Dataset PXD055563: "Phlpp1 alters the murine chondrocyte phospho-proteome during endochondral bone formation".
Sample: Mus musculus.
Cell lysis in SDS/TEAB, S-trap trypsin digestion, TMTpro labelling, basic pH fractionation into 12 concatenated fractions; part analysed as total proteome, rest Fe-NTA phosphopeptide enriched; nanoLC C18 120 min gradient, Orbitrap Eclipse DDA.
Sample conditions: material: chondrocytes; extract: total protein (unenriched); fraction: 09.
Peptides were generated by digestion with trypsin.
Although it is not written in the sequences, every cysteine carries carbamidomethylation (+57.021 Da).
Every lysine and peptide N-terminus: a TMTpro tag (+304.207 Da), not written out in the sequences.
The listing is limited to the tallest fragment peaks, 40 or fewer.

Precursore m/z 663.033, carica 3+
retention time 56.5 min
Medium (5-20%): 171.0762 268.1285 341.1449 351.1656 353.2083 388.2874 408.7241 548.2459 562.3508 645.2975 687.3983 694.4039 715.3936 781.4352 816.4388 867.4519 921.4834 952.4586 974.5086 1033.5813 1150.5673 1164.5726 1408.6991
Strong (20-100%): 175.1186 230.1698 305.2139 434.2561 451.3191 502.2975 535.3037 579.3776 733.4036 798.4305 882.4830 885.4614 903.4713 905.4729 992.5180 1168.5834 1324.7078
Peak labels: 305.2139 -> whole tag | 434.2561 -> b_1 | 451.3191 -> y_1 | 535.3037 -> b_2 | 562.3508 -> y_2-NH3 | 579.3776 -> y_2 | 694.4039 -> y_3 | 715.3936 -> b_4-H2O | 733.4036 -> b_4 | 781.4352 -> y_4 | 816.4388 -> b_5-H2O | 882.4830 -> y_5 | 903.4713 -> b_6-H2O | 921.4834 -> b_6 | 974.5086 -> b_7-H2O | 992.5180 -> b_7 | 1408.6991 -> b_11
Top candidate: ETPTTSAITSDQK
Certainty: high
Modifications: only the fixed ones | Monoisotopic mass: 1986.0766 Da | Matched intensity: 49% | Bonds covered: 10 of 12 | Protein's organism: Mus musculus | Neutral mass: 1986.077 Da | Order not fixed by the main ion series: P3-T4, T5-S6